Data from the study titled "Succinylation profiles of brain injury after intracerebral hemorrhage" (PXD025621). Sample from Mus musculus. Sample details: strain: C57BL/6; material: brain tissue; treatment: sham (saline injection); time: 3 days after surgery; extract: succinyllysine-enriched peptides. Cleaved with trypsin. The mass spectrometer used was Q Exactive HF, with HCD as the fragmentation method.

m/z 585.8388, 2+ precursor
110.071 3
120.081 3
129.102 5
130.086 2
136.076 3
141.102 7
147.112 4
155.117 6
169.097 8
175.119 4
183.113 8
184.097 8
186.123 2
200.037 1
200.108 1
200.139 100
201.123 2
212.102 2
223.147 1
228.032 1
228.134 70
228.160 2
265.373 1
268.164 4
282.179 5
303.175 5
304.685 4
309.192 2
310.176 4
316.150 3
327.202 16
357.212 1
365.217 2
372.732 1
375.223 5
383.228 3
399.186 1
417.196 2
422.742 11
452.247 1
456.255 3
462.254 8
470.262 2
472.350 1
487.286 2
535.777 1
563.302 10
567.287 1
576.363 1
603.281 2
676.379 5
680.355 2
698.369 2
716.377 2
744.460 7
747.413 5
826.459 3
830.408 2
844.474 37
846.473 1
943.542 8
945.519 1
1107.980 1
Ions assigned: 147.112: y1, 375.223: y2, 462.254: y3, 563.302: y4, 676.379: y5, 844.474: y7, 422.742: y7²⁺, 943.542: y8, 228.134: b2, 327.202: b3, 129.102: y1-H2O, 130.086: y1-NH3, 357.212: y2-H2O, 826.459: y7-H2O, 309.192: b3-H2O, 310.176: b3-NH3, 200.139: a2, 141.102: internal PA-CO, 169.097: internal PA, 268.164: internal VPA, 282.179: internal PAL, 316.150: internal SK(+100.02), 383.228: internal PALT, 399.186: internal TSK(+100.02)-H2O, 417.196: internal TSK(+100.02), 470.262: internal PALTS, 698.369: internal PALTSK(+100.02)
Possible peptides:
1) NIVPALTSK(+100.02)K (confidence 99%)
Modifications: succinylation on K9 | Formula: C52H91N13O17 | Theoretical neutral mass: 1169.6656 Da | Precursor mass error: -2.2 ppm | Intensity explained: 77% | Bond coverage: 7 of 9 | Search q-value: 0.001 | Protein: ATP-dependent (S)-NAD(P)H-hydrate dehydratase (Naxd, Q9CZ42) | Location: 55-64 | Measured neutral mass: 1169.663 Da | Order not fixed by the main ion series: N1-I2, P4-A5